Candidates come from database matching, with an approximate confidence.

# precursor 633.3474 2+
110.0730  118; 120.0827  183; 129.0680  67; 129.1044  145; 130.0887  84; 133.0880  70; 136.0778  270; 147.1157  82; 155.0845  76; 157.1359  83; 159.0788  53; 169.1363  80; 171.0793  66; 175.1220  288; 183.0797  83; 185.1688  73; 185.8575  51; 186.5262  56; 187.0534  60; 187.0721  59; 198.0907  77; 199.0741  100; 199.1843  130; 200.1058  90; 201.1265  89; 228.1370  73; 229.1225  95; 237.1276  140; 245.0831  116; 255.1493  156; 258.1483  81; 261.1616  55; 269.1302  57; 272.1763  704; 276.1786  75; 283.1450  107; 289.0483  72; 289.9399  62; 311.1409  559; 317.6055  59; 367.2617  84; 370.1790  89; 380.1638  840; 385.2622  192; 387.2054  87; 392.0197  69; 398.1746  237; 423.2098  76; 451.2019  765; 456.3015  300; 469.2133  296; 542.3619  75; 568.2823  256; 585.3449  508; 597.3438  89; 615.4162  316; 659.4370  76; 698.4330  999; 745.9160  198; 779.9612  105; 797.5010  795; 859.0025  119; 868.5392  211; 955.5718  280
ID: [Gln->pyro-Glu]-QAQSAVLEAIPR (prob. 99%)
Modified residues: cyclisation to pyroglutamate on the N-terminus; Chemical formula: C55H92N16O18; Calculated mass: 1264.6776 Da; Backbone bonds with an ion: 10 of 11; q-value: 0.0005; Protein: Probable rRNA-processing protein EBP2 homolog (CG1542, Q9V9Z9); Position in protein: 127-138; Measured neutral mass: 1264.680 Da
Fragment annotation:
110.0730  118 [unassigned]; 120.0827  183 [unassigned]; 129.0680  67 [unassigned]; 129.1044  145 [unassigned]; 130.0887  84 [unassigned]; 133.0880  70 [unassigned]; 136.0778  270 [unassigned]; 147.1157  82 [unassigned]; 155.0845  76 [a2]; 157.1359  83 [unassigned]; 159.0788  53 [int. SA]; 169.1363  80 [unassigned]; 171.0793  66 [unassigned]; 175.1220  288 [y1]; 183.0797  83 [b2]; 185.1688  73 [unassigned]; 185.8575  51 [unassigned]; 186.5262  56 [unassigned]; 187.0534  60 [unassigned]; 187.0721  59 [unassigned]; 198.0907  77 [unassigned]; 199.0741  100 [unassigned]; 199.1843  130 [unassigned]; 200.1058  90 [int. AQ]; 201.1265  89 [unassigned]; 228.1370  73 [unassigned]; 229.1225  95 [unassigned]; 237.1276  140 [unassigned]; 245.0831  116 [unassigned]; 255.1493  156 [y2-NH3]; 258.1483  81 [int. SAV]; 261.1616  55 [unassigned]; 269.1302  57 [unassigned]; 272.1763  704 [y2]; 276.1786  75 [unassigned]; 283.1450  107 [a3]; 289.0483  72 [unassigned]; 289.9399  62 [unassigned]; 311.1409  559 [b3]; 317.6055  59 [unassigned]; 367.2617  84 [unassigned]; 370.1790  89 [a4]; 380.1638  840 [b4-H2O]; 385.2622  192 [y3]; 387.2054  87 [unassigned]; 392.0197  69 [unassigned]; 398.1746  237 [b4]; 423.2098  76 [unassigned]; 451.2019  765 [b5-H2O]; 456.3015  300 [y4]; 469.2133  296 [b5]; 542.3619  75 [unassigned]; 568.2823  256 [b6]; 585.3449  508 [y5]; 597.3438  89 [unassigned]; 615.4162  316 [unassigned]; 659.4370  76 [unassigned]; 698.4330  999 [y6]; 745.9160  198 [unassigned]; 779.9612  105 [unassigned]; 797.5010  795 [y7]; 859.0025  119 [unassigned]; 868.5392  211 [y8]; 955.5718  280 [y9]

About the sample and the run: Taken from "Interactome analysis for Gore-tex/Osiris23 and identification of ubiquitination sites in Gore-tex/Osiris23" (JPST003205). Sampled organism(s): Drosophila melanogaster. Sample conditions: strain: Schneider 2 (S2) cells; material: cultured cells; medium: Sf-900II serum-free medium. Enzyme used for proteolysis: trypsin.